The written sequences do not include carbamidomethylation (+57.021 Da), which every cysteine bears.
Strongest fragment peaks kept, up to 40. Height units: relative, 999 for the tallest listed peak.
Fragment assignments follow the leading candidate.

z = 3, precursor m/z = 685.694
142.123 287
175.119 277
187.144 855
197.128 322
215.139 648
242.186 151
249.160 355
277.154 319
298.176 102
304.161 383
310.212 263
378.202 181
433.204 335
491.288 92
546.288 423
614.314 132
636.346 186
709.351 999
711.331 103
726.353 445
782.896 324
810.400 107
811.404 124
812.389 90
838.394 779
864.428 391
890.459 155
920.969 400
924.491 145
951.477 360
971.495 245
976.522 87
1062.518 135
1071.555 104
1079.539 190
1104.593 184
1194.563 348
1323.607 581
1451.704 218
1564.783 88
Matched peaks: {"y1 +R": 175.119, "y2 +E": 304.161, "y3 +E": 433.204, "y4 +L": 546.288, "y5 +Y": 709.351, "y6 +E": 838.394, "y7 +L": 951.477, "y8 +Q": 1079.539, "y9 +D": 1194.563, "y10 +E": 1323.607, "y11 +K": 1451.704, "y11++": 726.353, "y12 +L": 1564.783, "y12++": 782.896, "y13++ +Y": 864.428, "y14++ +L": 920.969, "y14+++": 614.314, "y15++ +T": 971.495, "b2 +IT": 215.139, "b4 +LY": 491.288, "b9": 1104.593, "y8-NH3": 1062.518, "b2-H2O": 197.128, "b3-H2O": 310.212, "a2": 187.144, "int(LK)": 242.186, "int(LY-CO)": 249.160, "int(LY)": 277.154, "int(TLY)": 378.202}
Putative peptide: ITLYLKEDQLEYLEER (prob. 0.99)
Chemical formula: C93H147N21O31; Explained intensity: 88%; Cleavages seen: 15 of 15; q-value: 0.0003; Observed mass: 2054.060 Da; Order not fixed by the main ion series: none

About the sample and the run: Cleaved with trypsin. The instrument was Q Exactive HF.